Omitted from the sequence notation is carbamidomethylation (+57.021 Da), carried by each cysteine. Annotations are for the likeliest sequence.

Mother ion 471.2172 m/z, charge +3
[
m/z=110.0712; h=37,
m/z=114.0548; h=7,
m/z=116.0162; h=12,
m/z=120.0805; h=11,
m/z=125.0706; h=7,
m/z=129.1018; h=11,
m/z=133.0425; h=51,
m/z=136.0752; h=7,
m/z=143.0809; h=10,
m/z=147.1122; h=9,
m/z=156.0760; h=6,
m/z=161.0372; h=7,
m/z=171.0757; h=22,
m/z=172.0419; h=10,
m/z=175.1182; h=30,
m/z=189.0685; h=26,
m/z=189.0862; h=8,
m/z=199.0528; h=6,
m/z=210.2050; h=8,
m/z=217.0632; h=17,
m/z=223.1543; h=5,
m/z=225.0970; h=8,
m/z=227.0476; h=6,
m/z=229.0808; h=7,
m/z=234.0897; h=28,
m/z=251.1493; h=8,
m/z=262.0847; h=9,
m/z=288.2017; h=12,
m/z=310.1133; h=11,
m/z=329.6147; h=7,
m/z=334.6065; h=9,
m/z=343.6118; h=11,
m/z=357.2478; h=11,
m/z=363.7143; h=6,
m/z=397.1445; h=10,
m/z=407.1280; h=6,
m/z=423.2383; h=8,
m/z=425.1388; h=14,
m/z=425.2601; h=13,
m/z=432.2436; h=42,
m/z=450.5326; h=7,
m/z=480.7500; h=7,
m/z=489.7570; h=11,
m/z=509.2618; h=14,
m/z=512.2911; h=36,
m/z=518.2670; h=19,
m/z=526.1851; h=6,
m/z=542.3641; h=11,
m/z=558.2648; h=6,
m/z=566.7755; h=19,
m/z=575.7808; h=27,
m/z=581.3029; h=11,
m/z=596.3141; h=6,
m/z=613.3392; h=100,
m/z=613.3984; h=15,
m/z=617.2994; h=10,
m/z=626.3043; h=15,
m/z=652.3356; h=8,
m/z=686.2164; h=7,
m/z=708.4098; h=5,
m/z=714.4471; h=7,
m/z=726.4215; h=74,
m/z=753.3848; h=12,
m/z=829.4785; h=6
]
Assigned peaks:
m/z 175.1182: y1+
m/z 288.2017: y2+
m/z 425.2601: y3+
m/z 512.2911: y4+
m/z 613.3392: y5+
m/z 726.4215: y6+
m/z 363.7143: y6++
m/z 432.2436: y7++
m/z 489.7570: y8++
m/z 518.2670: y9++
m/z 575.7808: y10++
m/z 626.3043: y11++
m/z 262.0847: b2+
m/z 686.2164: b6+
m/z 343.6118: b6++
m/z 596.3141: y5-NH3+
m/z 708.4098: y6-H2O+
m/z 423.2383: y7-H2O++
m/z 480.7500: y8-H2O++
m/z 509.2618: y9-H2O++
m/z 566.7755: y10-H2O++
m/z 617.2994: y11-H2O++
m/z 334.6065: b6-H2O++
m/z 133.0425: a1+
m/z 234.0897: a2+
m/z 171.0757: TS-H2O internal
m/z 189.0862: TS internal
m/z 223.1543: HL-CO internal
m/z 225.0970: SH internal
m/z 251.1493: HL internal
m/z 310.1133: GN[Deamidated]H internal
m/z 425.1388: DGN[Deamidated]H internal
m/z 110.0712: imm. H
Likeliest peptide: CTDGN[Deamidated]HLTSHLR, high, 99%
Modifications: deamidation on N5; Elemental formula: C56H90N20O21S; Theoretical neutral mass: 1410.6310 Da; Explained intensity: 70%; Bond coverage: 11 of 11; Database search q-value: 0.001; Observed mass: 1410.630 Da; Order not shown by the fragments: none

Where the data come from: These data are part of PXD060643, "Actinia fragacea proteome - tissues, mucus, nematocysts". Origin (species): Actinia fragacea. Conditions of this sample: extract: SDT buffer protein extract, trypsin digest. Protease used: trypsin. Instrument: Q Exactive HF; fragmentation: HCD.